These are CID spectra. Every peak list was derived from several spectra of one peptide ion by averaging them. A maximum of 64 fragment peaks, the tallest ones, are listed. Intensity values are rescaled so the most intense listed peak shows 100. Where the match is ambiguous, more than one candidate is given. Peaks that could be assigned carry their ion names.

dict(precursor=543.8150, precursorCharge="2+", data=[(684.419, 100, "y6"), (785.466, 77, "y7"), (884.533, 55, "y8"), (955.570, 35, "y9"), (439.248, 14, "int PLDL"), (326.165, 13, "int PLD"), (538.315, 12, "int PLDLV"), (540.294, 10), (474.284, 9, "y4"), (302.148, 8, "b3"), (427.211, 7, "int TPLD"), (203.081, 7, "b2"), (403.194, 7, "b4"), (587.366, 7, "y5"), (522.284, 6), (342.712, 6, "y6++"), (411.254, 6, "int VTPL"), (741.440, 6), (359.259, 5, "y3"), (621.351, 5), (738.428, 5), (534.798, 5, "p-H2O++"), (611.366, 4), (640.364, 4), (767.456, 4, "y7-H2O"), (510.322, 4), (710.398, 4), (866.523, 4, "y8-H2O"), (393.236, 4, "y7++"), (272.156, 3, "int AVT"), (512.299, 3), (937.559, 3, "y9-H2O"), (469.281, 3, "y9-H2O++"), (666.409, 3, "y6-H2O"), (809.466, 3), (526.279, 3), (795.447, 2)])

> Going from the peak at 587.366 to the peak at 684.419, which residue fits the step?
The interval measures 97.053 and matches proline (P), residue mass 97.053.

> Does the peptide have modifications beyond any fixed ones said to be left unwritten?
None to report.

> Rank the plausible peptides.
{"MAVTPLDLVK": "firm, 99%"}

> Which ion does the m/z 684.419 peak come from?
The peak at m/z 684.419 is y6: the last 6 residues (PLDLVK), charge 1+.

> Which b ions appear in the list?
b2, b3 and b4.

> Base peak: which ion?
Identity of m/z 684.419: y6 - the last 6 residues (PLDLVK), charge 1+.